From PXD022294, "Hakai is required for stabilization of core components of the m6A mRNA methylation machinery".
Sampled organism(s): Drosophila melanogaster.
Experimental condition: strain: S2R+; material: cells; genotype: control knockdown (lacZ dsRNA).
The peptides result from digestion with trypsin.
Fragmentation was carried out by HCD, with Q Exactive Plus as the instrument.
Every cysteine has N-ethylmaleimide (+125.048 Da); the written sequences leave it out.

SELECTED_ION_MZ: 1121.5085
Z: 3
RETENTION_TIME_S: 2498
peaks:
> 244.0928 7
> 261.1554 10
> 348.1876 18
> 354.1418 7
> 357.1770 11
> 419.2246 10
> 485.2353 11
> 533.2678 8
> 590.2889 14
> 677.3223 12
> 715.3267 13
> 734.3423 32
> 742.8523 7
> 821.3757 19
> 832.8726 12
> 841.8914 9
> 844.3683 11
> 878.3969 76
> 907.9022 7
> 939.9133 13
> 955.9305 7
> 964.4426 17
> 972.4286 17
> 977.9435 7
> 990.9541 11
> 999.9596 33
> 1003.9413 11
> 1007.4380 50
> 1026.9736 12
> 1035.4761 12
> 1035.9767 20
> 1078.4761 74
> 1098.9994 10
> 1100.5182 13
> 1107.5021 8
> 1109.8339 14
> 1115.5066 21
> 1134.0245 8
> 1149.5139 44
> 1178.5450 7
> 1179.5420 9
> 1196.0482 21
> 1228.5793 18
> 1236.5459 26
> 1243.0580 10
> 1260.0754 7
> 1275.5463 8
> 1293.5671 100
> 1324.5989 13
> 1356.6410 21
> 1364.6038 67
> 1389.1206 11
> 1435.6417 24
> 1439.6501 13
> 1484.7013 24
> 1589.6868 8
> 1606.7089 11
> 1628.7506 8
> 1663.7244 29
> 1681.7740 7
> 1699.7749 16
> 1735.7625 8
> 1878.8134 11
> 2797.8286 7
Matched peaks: {"y2": 261.1554, "y3": 348.1876, "y4": 419.2246, "y5": 533.2678, "y6": 590.2889, "y7": 677.3223, "y8": 734.3423, "y9": 821.3757, "y10": 878.3969, "y11": 1007.4380, "y12": 1078.4761, "y13": 1149.5139, "y14": 1236.5459, "y15": 1293.5671, "y16": 1364.6038, "y17": 1435.6417, "y19": 1606.7089, "y20": 1663.7244, "y23": 1878.8134, "y23²⁺": 939.9133, "y24²⁺": 1003.9413, "y27²⁺": 1196.0482, "y28²⁺": 1260.0754, "y29²⁺": 1324.5989, "y30²⁺": 1389.1206, "y31²⁺": 1439.6501, "y34²⁺": 1589.6868, "b4": 357.1770, "b5": 485.2353, "b7": 715.3267, "b8": 844.3683, "b9": 972.4286, "b10": 1100.5182, "b11": 1228.5793, "b12": 1356.6410, "b13": 1484.7013, "b13²⁺": 742.8523, "b15": 1628.7506, "b16": 1699.7749, "b19²⁺": 964.4426, "b20²⁺": 999.9596, "b21²⁺": 1035.4761, "b23²⁺": 1107.5021, "b25²⁺": 1178.5450, "b26²⁺": 1243.0580, "y15-H2O": 1275.5463, "b16-H2O": 1681.7740, "b16-NH3²⁺": 841.8914, "b19-NH3²⁺": 955.9305, "b20-H2O²⁺": 990.9541, "b21-NH3²⁺": 1026.9736, "b23-NH3²⁺": 1098.9994, "b24-H2O²⁺": 1134.0245, "p-H2O³⁺": 1115.5066, "internal DQ": 244.0928, "b21²⁺+i": 1035.9767}
Assignment: LAGDQTEEQKQQQGSAGGNAAGSAAEGSGSGNASNK [0.99]
Modifications: none
Explained intensity: 94%
Bonds covered: 30 of 35
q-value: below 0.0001
Neutral mass: 3361.504 Da